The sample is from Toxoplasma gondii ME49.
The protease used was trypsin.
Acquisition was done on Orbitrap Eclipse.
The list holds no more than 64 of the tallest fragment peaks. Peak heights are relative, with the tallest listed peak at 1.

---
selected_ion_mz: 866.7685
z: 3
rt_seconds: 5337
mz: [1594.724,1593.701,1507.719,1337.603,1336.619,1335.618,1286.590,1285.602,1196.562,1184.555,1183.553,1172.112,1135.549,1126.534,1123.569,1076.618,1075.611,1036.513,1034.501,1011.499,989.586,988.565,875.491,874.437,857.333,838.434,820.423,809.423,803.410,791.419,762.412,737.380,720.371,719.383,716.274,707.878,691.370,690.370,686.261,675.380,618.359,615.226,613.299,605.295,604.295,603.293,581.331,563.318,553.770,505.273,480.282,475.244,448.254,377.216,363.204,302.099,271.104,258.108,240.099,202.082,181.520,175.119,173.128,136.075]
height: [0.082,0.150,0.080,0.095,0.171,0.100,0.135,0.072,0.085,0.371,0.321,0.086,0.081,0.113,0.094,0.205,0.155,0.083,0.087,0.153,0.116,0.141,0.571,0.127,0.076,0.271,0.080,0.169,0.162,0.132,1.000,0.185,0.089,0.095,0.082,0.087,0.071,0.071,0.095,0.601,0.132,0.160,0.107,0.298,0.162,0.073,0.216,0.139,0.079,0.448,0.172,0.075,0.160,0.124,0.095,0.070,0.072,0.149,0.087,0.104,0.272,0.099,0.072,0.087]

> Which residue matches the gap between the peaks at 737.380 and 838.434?
Gap 101.054: threonine (T), residue mass 101.048.

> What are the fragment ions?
[(175.119, "y1+ +R"), (377.216, "y3+ +TT"), (448.254, "y4+ +A"), (505.273, "y5+ +G"), (618.359, "y6+ +L"), (675.380, "y7+ +G"), (762.412, "y8+ +S"), (875.491, "y9+ +L"), (988.565, "y10+ +L"), (1075.611, "y11+ +S"), (258.108, "b2+ +EQ"), (737.380, "b7+"), (838.434, "b8+ +T"), (1337.603, "b13+"), (240.099, "b2-H2O+"), (719.383, "b7-H2O+"), (820.423, "b8-H2O+"), (1593.701, "b16-NH3+"), (302.099, "internal-ADD"), (480.282, "internal-PPSVV"), (581.331, "internal-PPSVVT"), (615.226, "internal-PSEADD"), (1076.618, "y11+ 13C")]

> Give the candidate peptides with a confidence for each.
1. EQPPSVVTPSEADDASLLSGLGATTR, probability 0.99